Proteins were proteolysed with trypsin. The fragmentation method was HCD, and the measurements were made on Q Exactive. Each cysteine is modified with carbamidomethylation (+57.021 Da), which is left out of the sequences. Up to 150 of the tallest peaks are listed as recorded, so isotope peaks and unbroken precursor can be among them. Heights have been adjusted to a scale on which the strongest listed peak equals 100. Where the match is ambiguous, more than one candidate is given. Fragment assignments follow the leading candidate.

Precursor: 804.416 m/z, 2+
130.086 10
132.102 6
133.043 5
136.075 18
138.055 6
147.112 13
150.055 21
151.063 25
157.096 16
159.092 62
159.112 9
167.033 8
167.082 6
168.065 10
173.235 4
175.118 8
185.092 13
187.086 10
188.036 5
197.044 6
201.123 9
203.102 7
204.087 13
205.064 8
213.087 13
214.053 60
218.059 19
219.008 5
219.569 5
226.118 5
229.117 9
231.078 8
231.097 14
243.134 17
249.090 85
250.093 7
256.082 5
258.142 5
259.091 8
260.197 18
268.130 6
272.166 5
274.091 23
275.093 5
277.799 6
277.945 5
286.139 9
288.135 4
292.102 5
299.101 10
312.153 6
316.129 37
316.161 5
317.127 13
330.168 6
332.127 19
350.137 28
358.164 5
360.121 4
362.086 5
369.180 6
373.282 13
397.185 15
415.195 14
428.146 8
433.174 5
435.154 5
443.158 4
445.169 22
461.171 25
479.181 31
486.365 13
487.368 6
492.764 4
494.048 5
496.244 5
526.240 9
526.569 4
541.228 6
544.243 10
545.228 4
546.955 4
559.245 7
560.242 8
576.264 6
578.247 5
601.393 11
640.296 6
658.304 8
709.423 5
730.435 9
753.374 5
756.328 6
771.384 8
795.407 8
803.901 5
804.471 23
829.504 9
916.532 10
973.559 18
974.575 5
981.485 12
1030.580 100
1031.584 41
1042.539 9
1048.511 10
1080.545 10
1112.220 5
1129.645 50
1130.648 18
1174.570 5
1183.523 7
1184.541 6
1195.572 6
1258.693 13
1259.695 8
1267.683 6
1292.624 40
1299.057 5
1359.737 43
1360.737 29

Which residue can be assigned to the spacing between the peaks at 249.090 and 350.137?
The spacing of 101.047 matches threonine (T), whose residue mass is 101.048.

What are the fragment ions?
1030.580: y(10)
249.090: b(2)
1129.645: y(11)
1359.737: y(13)
1031.584: y(10) M+1
479.181: b(4)
1360.737: y(13) M+1
350.137: b(3)
461.171: b(4)-H2O
332.127: b(3)-H2O
1130.648: y(11) M+1
973.559: y(9)
260.197: y(2)
147.112: y(1)
1258.693: y(12)
185.092: b(2)-CH4SO
486.365: y(4)
373.282: y(3)
601.393: y(5)
916.532: y(8)
130.086: y(1)-NH3
829.504: y(7)
286.139: b(3)-CH4SO
730.435: y(6)
231.078: b(2)-H2O
560.242: b(5)-H2O
795.407: parent-H2O++
1259.695: y(12) M+1
250.093: b(2) M+1
487.368: y(4) M+1
330.168: int TEV
312.153: int TEV-H2O
358.164: int EDL
578.247: b(5)

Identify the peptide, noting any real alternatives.
TM(+15.99)TEVGGSVEDLILK (0.99)

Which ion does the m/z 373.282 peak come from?
Ion y(3) is the peak at m/z 373.282: the last 3 residues (ILK), charge 1+.